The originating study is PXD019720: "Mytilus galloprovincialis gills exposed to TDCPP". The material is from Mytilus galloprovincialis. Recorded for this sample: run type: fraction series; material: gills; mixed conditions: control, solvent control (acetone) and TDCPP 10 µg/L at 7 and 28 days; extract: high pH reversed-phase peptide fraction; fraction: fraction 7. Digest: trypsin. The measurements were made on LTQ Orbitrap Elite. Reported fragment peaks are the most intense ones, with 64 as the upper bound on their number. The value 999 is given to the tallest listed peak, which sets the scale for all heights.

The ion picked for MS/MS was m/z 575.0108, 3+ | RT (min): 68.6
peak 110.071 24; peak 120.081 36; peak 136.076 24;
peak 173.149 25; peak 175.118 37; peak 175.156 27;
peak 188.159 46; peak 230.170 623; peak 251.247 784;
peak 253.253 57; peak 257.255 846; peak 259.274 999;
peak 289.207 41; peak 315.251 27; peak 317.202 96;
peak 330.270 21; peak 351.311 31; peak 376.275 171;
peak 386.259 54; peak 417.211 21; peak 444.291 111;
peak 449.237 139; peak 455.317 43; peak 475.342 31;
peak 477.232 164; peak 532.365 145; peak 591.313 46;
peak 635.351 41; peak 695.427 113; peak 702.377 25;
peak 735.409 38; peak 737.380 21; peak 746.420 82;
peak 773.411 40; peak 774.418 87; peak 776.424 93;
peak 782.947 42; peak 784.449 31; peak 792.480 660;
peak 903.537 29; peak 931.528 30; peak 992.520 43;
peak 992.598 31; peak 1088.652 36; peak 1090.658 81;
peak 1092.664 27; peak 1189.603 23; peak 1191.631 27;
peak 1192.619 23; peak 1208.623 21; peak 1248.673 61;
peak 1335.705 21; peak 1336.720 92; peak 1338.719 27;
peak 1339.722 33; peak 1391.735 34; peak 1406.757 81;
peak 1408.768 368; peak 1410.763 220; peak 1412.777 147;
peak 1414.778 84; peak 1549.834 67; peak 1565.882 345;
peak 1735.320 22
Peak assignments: 376.28 [y1 +K(+229.16)] | 475.34 [y2 +V] | 532.37 [y3 +G] | 695.43 [y4 +Y] | 792.48 [y5 +P] | 317.20 [b1 +(+229.16)-S] | 477.23 [b2 +C(+57.02)] | 1248.67 [b7] | 289.21 [a1] | 449.24 [a2] | 417.21 [internal PYGV] | 136.08 [imm(Y)] | 230.17 [intact tag]
Candidates:
#1 (+229.16)-SC(+57.02)PK(+229.16)PYGVK(+229.16) | 0.99
Modifications: a TMT 6/10/11-plex tag on the N-terminus, carbamidomethylation on C2, a TMT 6/10/11-plex tag on K4 and a TMT 6/10/11-plex tag on K9
Elemental formula: C70[13C]12H134N15[15N]3O19S
Matched intensity: 29%
Protein's organism: Mytilus galloprovincialis
Measured neutral mass: 1722.011 Da
Residues whose order the peaks leave open: P3-K4